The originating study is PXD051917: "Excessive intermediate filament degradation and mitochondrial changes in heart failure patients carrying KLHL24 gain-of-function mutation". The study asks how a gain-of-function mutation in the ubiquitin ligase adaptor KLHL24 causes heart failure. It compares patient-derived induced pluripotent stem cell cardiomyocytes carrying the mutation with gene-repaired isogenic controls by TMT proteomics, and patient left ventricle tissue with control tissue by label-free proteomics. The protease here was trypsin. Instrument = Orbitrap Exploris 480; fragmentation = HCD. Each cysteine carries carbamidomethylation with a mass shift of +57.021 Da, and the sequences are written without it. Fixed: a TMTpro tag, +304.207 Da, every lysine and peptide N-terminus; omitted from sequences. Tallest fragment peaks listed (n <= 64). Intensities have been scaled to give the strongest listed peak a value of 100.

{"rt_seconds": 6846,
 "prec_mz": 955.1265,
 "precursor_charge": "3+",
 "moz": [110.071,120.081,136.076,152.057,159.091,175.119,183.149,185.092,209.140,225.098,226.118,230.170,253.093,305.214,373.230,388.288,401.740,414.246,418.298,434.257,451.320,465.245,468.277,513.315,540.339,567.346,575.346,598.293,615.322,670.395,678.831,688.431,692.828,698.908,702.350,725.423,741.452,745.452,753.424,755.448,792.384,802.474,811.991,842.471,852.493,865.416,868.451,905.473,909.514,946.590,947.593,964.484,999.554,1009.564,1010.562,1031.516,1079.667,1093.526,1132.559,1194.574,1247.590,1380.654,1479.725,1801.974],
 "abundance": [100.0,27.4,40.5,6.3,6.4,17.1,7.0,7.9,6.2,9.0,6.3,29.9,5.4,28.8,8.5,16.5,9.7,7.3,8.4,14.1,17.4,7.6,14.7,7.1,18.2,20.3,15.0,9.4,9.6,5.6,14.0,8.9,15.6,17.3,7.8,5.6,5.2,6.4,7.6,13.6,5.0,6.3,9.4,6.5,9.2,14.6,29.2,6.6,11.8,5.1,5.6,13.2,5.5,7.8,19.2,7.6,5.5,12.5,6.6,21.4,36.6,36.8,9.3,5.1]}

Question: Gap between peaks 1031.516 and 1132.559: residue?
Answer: The residue mass of threonine (T) is 101.048, which matches the gap of 101.043.

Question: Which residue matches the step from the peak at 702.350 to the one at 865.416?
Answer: Difference 163.066, in line with tyrosine (Y) (residue mass 163.063).

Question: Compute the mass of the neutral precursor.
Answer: Neutral mass: 2862.358 Da; formula: (m/z − 1.00728) × 3.

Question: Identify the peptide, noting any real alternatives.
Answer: YVWDYTDHVWTEVYSPSQQR, very high

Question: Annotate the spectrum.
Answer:
175.119: y1+ +R
615.322: y5+
702.350: y6+ +S
865.416: y7+ +Y
964.484: y8+ +V
1093.526: y9+ +E
1194.574: y10+ +T
1380.654: y11+ +W
1479.725: y12+ +V
468.277: b1+ +Y
567.346: b2+ +V
753.424: b3+ +W
868.451: b4+ +D
1031.516: b5+ +Y
1132.559: b6+ +T
1247.590: b7+ +D
692.828: b8++ +H
598.293: y5-NH3+
185.092: internal-SP
225.098: internal-DH-CO
253.093: internal-DH
110.071: imm. H
136.076: imm. Y
159.091: imm. W
305.214: cleaved tag

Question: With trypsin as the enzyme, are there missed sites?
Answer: There are none.

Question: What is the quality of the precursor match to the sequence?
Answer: Taking 955.1264 as the calculated m/z, the error equals +0.1 ppm.